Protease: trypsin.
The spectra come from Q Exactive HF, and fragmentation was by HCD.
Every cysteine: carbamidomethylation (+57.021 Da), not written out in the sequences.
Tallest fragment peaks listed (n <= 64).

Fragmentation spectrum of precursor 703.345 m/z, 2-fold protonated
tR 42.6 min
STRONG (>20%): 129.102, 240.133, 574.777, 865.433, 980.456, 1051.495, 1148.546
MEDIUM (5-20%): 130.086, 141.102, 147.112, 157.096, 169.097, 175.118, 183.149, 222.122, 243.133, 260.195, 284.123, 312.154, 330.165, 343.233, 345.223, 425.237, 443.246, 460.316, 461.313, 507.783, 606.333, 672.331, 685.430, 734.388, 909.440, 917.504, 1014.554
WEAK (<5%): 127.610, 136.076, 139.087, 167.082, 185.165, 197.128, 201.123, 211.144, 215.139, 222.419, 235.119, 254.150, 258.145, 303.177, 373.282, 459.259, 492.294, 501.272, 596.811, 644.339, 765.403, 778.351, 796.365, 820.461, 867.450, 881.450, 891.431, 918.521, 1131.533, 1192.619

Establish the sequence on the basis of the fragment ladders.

The neutral mass of the precursor (m/z 703.345, 2+) is 1404.675 Da.

y ladder as read from the C-terminus, with water plus a proton (19.018) as the base:
y1 175.118: +156.100 = R
y3 345.223: +170.105 = a gap consistent with A + V, or G + L/I
y4 492.294: +147.071 = F
y5 606.333: +114.039 = N
y6 734.388: +128.055 = Q
y7 865.433: +131.045 = M
y8 980.456: +115.023 = D
y9 1051.495: +71.039 = A
y10 1148.546: +97.051 = P
Final y -> MH+: 257.14 = a gap consistent with E + K, or R + T

Result: <gap 257.14>PADMQNF<gap 170.105>R, incomplete where a mass is shown.

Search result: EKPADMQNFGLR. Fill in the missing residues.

Gap 257.14 -> EK (257.138)
Gap 170.105 -> GL (170.106)
Peptide mass: 1404.682 Da (calculated).

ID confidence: firm, 99%
Peaks accounted for: 141.10 = int. PA-CO, 169.10 = int. PA, 175.12 = y1, 240.13 = b2-H2O, 258.15 = b2, 284.12 = int. PAD, 345.22 = y3, 492.29 = y4, 574.78 = y10²⁺, 606.33 = y5, 734.39 = y6, 865.43 = y7, 980.46 = y8, 1051.50 = y9, 1148.55 = y10